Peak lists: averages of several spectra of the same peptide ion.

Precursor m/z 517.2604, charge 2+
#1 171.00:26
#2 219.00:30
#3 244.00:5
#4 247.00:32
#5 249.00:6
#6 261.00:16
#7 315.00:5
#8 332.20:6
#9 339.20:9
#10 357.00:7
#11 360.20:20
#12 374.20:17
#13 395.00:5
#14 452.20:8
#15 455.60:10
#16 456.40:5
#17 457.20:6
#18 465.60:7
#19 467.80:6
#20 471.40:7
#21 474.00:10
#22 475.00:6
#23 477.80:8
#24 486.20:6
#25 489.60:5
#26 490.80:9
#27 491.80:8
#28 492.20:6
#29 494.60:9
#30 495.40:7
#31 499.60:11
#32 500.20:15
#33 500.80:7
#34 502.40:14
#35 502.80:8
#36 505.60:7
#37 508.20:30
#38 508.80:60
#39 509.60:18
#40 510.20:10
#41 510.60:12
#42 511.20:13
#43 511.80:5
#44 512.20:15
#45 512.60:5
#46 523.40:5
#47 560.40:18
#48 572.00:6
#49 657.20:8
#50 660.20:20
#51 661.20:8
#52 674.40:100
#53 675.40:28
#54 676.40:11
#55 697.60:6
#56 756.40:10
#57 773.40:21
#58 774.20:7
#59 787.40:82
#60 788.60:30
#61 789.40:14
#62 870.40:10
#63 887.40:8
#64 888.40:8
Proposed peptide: DMINWLNK (0.99)
Modified residues: none
Formula: C46H72N12O13S
Theoretical neutral mass: 1032.5063 Da
Matched intensity: 55%
Bonds covered: 6 of 7
Explained peaks: 261.00 y2, 374.20 y3, 560.40 y4, 674.40 y5, 787.40 y6, 247.00 b2, 360.20 b3, 474.00 b4, 660.20 b5, 773.40 b6, 887.40 b7, 244.00 y2-NH3, 657.20 y5-NH3, 457.20 b4-NH3, 756.40 b6-NH3, 870.40 b7-NH3, 219.00 a2, 332.20 a3, 508.20 precursor-H2O 2+, 661.20 b5 13C, 675.40 y5 13C, 788.60 y6 13C

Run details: The sample analysed here came from Danio rerio. Peptides were fragmented with CID. Fragment masses are of low resolution, good to about 0.5 m/z.